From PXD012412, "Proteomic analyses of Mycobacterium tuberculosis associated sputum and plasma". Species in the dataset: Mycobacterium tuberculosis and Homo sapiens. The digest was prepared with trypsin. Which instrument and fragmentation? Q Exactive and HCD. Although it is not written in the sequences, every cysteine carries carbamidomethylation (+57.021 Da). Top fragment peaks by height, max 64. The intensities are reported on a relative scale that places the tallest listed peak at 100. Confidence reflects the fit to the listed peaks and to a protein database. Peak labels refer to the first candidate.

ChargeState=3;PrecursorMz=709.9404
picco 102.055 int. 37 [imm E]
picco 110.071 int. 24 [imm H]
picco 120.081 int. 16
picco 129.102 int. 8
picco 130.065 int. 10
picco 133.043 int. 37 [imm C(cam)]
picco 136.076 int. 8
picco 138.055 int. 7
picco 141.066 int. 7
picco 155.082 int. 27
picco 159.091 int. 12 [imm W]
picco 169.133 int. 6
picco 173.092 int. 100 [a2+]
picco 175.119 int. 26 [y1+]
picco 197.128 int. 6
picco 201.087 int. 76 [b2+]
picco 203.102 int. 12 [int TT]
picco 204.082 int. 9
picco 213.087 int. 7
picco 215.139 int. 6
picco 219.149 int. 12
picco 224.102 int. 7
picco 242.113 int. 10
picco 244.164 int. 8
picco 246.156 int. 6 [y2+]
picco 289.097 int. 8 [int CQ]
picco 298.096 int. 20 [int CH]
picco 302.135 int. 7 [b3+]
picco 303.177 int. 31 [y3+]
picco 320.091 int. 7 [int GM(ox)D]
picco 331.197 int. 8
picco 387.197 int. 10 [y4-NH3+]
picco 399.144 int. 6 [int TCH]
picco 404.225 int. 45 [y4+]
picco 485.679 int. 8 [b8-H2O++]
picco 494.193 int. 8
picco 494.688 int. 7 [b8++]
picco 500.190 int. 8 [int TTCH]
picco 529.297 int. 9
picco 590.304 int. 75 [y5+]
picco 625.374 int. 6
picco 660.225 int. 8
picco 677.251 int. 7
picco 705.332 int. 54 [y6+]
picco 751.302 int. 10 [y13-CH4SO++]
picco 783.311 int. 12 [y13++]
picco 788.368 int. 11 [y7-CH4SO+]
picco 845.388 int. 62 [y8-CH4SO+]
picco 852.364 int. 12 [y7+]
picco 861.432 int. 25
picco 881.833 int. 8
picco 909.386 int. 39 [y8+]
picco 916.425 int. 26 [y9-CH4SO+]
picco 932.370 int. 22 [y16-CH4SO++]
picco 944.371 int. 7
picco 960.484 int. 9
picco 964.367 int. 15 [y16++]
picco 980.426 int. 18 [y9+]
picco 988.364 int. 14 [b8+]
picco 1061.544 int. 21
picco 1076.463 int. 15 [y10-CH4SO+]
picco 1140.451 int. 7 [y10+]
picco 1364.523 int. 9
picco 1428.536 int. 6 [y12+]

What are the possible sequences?
AETTCHCQCAGM(ox)DWTGAR (confident, 99%)